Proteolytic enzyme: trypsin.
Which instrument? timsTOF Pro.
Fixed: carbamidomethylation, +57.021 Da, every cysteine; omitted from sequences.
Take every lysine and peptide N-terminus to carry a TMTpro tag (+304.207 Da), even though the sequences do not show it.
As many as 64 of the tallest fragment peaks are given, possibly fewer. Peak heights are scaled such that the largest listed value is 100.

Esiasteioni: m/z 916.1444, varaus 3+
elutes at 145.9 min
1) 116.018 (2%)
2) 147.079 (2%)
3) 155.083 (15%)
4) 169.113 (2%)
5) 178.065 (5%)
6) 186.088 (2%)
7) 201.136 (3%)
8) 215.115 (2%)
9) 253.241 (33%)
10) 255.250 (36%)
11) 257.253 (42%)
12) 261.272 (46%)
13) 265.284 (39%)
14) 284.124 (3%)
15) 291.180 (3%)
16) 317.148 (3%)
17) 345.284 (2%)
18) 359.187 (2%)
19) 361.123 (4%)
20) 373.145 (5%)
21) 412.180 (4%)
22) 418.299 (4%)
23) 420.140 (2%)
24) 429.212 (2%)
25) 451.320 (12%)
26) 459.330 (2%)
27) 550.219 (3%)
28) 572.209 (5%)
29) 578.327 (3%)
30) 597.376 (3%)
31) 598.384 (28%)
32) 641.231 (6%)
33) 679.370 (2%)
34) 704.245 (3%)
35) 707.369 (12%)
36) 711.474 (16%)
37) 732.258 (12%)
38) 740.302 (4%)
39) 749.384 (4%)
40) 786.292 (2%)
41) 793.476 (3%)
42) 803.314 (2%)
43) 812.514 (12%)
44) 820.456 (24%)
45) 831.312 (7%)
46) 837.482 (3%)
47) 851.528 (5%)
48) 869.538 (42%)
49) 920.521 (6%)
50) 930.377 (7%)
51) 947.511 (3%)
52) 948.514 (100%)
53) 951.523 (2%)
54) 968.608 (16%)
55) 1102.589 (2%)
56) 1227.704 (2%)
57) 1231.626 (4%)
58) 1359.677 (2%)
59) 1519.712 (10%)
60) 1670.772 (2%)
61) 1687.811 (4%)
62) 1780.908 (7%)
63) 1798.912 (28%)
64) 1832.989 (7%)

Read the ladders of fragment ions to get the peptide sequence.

The precursor has m/z 916.1444 and charge 3+, which gives a neutral mass of 2745.411 Da.

y series from the C-terminal end, starting value H2O + H+ (19.018):
y1 451.320: +432.302 = K(+304.21)
y2 598.384: +147.064 = F
y3 711.474: +113.090 = L/I
y4 812.514: +101.040 = T
y5 869.538: +57.024 = G
y6 968.608: +99.070 = V
y8 1227.704: +259.096 = a gap that may be C(+57.02) + V, or M + Q (this step gives no order)
y ion 1798.912: +571.208 = an open gap
How far from the last y ion to MH+? 947.51 = an open gap

Series: b; read from: N-terminus; start: a proton (1.007):
b1 418.299: +417.292 = L/I with the terminal +304.21
b2 578.327: +160.028 = C(+57.02)
b3 707.369: +129.042 = E
b4 820.456: +113.087 = L/I
b5 948.514: +128.058 = Q
b7 1102.589: +154.075 = a gap that may be G + P (this step gives no order)
b8 1231.626: +129.037 = E
b9 1359.677: +128.051 = Q
b10 1519.712: +160.035 = C(+57.02)

These steps get as far as LCELQ<154.075>EQC<259.096>VGTLFK, leaving the gaps open. Read L as L or I.

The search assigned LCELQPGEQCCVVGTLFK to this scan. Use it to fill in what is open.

Gap 154.075 -> PG (154.074)
Gap 259.096 -> C(+57.02)V (259.099)
Total: 2745.415 Da calculated, 2745.411 Da from the precursor.

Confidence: 99%
Assigned peaks: 284.124 [int. PGE]; 291.180 [y2-NH3^2]; 412.180 [int. QPGE]; 418.299 [b1]; 451.320 [y1]; 572.209 [int. PGEQC]; 578.327 [b2]; 598.384 [y2]; 679.370 [a3]; 707.369 [b3]; 711.474 [y3]; 749.384 [y10-H2O^2]; 812.514 [y4]; 820.456 [b4]; 851.528 [y5-H2O]; 869.538 [y5]; 920.521 [a5]; 948.514 [b5]; 968.608 [y6]; 1102.589 [b7]; 1227.704 [y8]; 1231.626 [b8]; 1359.677 [b9]; 1519.712 [b10]; 1780.908 [y13-H2O]; 1798.912 [y13]